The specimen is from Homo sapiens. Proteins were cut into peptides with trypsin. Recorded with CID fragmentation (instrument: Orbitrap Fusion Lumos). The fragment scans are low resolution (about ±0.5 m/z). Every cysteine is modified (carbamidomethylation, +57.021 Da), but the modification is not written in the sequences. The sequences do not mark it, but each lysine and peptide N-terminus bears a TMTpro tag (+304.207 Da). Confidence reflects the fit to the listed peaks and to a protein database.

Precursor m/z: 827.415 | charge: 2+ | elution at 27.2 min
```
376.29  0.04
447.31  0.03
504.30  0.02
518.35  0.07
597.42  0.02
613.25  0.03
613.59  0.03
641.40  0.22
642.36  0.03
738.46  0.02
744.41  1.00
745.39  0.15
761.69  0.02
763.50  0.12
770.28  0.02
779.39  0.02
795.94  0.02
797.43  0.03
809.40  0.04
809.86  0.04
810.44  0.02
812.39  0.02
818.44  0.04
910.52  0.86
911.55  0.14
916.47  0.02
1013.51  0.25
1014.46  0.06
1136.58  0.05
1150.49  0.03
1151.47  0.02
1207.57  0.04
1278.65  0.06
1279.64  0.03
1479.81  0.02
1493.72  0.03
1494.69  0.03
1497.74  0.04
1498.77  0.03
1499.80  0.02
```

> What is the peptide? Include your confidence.
AAGHPGDPESQQR
Conf.: confident, 99%

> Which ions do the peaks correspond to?
y6 (744.41); b7 (910.52); y9 (1013.51); b4 (641.40); y6 isotope (745.39); b7 isotope (911.55); y4 (518.35); y9 isotope (1014.46); y12 (1278.65); b9 (1136.58); prec-18^2 (818.44); b1 (376.29); y11 (1207.57); b2 (447.31); b4 isotope (642.36); y12 isotope (1279.64); y10 (1150.49); b3 (504.30); y8 (916.47); b12 (1479.81); b5 (738.46); y10 isotope (1151.47)

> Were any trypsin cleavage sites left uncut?
The peptide contains none.